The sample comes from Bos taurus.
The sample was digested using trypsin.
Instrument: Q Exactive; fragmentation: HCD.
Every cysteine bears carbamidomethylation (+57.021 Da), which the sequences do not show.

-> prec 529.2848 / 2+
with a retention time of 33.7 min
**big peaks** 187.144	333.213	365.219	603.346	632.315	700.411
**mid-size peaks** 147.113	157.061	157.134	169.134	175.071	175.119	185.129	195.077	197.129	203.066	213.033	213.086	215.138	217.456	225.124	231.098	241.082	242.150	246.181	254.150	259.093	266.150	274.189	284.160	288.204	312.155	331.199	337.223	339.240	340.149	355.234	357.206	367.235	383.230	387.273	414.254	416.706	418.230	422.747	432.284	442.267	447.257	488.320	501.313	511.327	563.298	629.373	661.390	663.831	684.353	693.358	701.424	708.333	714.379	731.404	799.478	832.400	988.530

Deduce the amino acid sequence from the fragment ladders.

The neutral mass is 1056.555 Da for the 2+ precursor at m/z 529.2848.

y ions, from the C-terminus, starting at water plus a proton (19.018):
y1 175.119: +156.101 = R
y2 288.204: +113.085 = L/I
y3 387.273: +99.069 = V
y4 501.313: +114.040 = N
y5 629.373: +128.060 = Q
y6 700.411: +71.038 = A
y7 799.478: +99.067 = V
MH+ exceeds the last y ion by 258.08, corresponding to a gap consistent with E + E

From these steps alone: [gap 258.08]VAQNVLR. I and L are not distinguished.

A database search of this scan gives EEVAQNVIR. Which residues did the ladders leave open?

258.08 = EE (calculated 258.085)
Its calculated mass is 1056.556 Da, and the precursor gives 1056.555.

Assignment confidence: 0.99
Interpreted peaks: 175.119 -> y1; 231.098 -> a2; 241.082 -> b2-18; 259.093 -> b2; 288.204 -> y2; 340.149 -> b3-18; 387.273 -> y3; 501.313 -> y4; 629.373 -> y5; 700.411 -> y6; 799.478 -> y7